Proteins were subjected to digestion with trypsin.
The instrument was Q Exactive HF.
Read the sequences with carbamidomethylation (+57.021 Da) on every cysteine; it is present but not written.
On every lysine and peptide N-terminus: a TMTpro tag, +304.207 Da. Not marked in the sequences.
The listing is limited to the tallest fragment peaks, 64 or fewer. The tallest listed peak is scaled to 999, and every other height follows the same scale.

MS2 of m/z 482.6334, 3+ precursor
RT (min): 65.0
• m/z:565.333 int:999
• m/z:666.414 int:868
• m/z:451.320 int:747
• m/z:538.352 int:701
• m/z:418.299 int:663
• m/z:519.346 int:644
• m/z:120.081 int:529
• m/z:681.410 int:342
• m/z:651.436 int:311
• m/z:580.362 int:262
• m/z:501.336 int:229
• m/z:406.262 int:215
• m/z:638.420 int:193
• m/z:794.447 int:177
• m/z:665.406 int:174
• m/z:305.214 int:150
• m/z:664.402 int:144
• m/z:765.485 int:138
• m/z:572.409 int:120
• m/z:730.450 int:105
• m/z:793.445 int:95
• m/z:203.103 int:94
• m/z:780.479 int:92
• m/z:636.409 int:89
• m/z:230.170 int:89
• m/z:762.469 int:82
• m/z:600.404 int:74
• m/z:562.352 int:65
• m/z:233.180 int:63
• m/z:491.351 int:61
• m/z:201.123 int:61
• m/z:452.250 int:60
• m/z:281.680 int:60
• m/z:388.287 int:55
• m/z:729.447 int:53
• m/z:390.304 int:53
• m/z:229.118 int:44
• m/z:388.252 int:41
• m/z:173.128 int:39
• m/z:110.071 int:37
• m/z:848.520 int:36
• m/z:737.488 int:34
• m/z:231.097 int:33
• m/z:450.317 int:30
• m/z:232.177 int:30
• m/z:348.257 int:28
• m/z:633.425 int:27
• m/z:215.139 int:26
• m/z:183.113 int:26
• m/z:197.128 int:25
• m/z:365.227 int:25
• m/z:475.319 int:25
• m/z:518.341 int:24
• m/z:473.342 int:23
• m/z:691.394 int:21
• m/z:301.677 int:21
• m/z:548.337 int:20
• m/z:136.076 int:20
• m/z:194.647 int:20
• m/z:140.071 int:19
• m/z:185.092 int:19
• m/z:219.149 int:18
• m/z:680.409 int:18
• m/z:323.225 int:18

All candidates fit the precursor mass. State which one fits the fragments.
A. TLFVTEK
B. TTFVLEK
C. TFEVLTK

A
How many b and y ions does each candidate match? 8 for A, 3 for B and 2 for C.

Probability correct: 99%
Labelled peaks: {"Imm-F": 120.081, "internal-VT-28": 173.128, "internal-VT-18": 183.113, "internal-VT": 201.123, "internal-TE-28": 203.103, "internal-TE": 231.097, "y2-18(2+)": 281.680, "cleaved tag": 305.214, "b1": 406.262, "y1": 451.320, "a2": 491.351, "b2-18": 501.336, "b2": 519.346, "y2-18": 562.352, "y2": 580.362, "a3": 638.420, "b3": 666.414, "y3": 681.410, "a4": 737.488, "y4-18": 762.469, "b4": 765.485, "y4": 780.479, "b5-18": 848.520}